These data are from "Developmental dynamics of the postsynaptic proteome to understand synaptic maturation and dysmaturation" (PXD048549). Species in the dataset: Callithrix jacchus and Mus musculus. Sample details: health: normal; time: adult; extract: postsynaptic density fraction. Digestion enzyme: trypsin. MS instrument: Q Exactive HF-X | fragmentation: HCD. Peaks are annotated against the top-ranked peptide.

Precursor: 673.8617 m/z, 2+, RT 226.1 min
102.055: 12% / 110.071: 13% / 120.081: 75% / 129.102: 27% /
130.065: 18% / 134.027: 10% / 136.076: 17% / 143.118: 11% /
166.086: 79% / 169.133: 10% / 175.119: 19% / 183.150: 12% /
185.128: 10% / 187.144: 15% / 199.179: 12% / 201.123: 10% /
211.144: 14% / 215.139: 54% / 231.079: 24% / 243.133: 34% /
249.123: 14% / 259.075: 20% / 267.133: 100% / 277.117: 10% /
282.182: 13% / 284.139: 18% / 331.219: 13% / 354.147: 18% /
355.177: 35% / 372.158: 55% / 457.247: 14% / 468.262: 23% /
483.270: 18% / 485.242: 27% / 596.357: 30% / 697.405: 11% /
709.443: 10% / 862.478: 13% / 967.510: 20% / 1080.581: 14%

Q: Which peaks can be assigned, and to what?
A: 267.133 -> y2; 166.086 -> y1; 120.081 -> F immonium; 372.158 -> b3; 215.139 -> internal LT; 355.177 -> internal PWA; 485.242 -> b4; 231.079 -> a2; 468.262 -> internal PWAL; 259.075 -> b2; 967.510 -> b8; 284.139 -> internal PW; 483.270 -> internal KPWA; 354.147 -> b3-H2O; 187.144 -> internal LT-CO; 1080.581 -> b9; 457.247 -> a4; 249.123 -> y2-H2O; 211.144 -> internal PL; 862.478 -> y7; 183.150 -> internal PL-CO; 134.027 -> a1; 185.128 -> internal AL

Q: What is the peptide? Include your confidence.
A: C[+58.0055]PLLKPWALTF, almost certain